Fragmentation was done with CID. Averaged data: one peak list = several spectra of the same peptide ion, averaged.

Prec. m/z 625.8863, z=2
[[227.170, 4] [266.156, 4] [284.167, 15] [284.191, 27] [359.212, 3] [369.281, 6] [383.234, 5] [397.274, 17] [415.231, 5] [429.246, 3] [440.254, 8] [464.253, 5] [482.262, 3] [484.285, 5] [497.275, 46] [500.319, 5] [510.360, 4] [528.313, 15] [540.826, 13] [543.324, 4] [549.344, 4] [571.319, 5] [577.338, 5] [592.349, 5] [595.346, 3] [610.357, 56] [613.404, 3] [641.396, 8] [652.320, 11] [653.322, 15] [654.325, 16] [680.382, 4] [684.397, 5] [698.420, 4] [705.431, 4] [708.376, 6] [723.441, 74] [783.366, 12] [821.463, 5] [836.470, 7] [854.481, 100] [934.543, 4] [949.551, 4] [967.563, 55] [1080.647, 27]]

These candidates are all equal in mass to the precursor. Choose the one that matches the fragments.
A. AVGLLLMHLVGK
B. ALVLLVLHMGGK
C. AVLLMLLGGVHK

C; AVLLMLLGGVHK. Matched b and y ions stand at 4 for A, 6 for B and 14 for C.

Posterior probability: 0.99
Interpreted peaks: 227.170 [int. LL], 266.156 [y2-18], 284.167 [y2], 284.191 [b3], 369.281 [a4], 383.234 [y3], 397.274 [b4], 415.231 [int. MLLG], 440.254 [y4], 484.285 [y9(2+)], 497.275 [y5], 500.319 [a5], 528.313 [b5], 540.826 [y10(2+)], 610.357 [y6], 613.404 [a6], 641.396 [b6], 723.441 [y7], 854.481 [y8], 1080.647 [y10]